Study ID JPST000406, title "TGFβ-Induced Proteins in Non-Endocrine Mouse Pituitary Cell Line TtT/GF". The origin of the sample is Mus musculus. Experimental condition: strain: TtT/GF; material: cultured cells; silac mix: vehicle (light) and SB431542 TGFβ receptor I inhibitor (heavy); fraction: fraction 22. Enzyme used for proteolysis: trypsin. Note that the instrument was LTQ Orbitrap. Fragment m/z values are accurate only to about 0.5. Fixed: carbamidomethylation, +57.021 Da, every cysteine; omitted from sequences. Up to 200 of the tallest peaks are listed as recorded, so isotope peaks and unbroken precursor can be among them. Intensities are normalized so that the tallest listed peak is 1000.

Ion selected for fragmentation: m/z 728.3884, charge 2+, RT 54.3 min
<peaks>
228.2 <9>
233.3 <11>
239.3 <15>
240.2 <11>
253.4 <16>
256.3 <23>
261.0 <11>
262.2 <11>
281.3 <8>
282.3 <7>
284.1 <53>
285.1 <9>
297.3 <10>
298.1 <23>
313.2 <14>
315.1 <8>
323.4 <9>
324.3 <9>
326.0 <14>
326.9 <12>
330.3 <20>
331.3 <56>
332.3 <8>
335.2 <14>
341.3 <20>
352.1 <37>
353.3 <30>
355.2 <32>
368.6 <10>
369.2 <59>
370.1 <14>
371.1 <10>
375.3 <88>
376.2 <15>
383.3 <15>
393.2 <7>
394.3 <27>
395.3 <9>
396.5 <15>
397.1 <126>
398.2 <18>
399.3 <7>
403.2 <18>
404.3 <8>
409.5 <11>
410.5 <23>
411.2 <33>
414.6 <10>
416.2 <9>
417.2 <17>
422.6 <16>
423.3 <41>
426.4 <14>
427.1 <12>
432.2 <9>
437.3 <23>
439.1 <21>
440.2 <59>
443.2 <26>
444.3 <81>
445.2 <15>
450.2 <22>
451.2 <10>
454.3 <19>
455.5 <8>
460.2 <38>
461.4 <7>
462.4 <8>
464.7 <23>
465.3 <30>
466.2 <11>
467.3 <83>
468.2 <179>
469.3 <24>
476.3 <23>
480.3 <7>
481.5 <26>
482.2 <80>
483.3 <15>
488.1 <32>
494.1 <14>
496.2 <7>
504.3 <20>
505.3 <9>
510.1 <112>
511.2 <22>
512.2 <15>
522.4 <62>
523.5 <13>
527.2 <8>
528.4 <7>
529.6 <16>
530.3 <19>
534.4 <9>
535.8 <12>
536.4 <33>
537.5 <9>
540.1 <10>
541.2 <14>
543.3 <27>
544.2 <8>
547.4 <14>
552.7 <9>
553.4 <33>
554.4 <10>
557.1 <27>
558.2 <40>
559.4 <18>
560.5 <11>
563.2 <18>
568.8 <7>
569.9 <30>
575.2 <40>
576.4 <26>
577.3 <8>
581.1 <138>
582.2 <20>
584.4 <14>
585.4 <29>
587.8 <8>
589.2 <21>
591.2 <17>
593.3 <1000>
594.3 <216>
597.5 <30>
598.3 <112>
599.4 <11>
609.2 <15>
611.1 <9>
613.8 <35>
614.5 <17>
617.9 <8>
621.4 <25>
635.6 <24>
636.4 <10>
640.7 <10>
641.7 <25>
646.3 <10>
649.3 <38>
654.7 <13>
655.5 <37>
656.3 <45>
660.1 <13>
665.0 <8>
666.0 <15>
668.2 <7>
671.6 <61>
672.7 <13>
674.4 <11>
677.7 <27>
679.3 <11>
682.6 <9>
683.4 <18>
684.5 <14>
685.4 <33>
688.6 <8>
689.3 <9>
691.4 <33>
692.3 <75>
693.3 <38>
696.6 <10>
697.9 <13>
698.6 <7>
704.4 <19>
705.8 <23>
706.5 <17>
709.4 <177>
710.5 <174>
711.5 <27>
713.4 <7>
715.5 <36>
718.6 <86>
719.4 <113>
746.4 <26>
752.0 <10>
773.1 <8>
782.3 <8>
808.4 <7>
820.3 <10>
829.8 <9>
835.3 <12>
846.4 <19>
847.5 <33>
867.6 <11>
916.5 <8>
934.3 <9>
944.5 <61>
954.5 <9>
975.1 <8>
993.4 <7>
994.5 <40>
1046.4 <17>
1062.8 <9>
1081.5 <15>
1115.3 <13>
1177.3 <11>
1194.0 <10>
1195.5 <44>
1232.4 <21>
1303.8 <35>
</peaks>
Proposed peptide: LFGGSFTHQASVAK[Label:13C(6)]
Confidence in the match: secure, 99%
PTMs: a heavy SILAC label on K14 | Formula: C60[13C]6H100N18O19 | Monoisotopic mass: 1454.7613 Da | Share of listed intensity explained: 10% | Bond coverage: 7 of 13 | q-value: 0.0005 | Precursor neutral mass: 1454.762 Da | Order taken from the database: L1-F2, F6-T7, H8-Q9, S11-A13
Peak labels:
* 375.3 = b4
* 376.2 = b4+i
* 410.5 = y4
* 444.3 = b5-H2O
* 445.2 = b5-H2O+i
* 481.5 = y5
* 598.3 = y12^2
* 719.4 = prec-H2O^2
* 746.4 = y7
* 994.5 = y9
* 1195.5 = y12
* 1303.8 = b13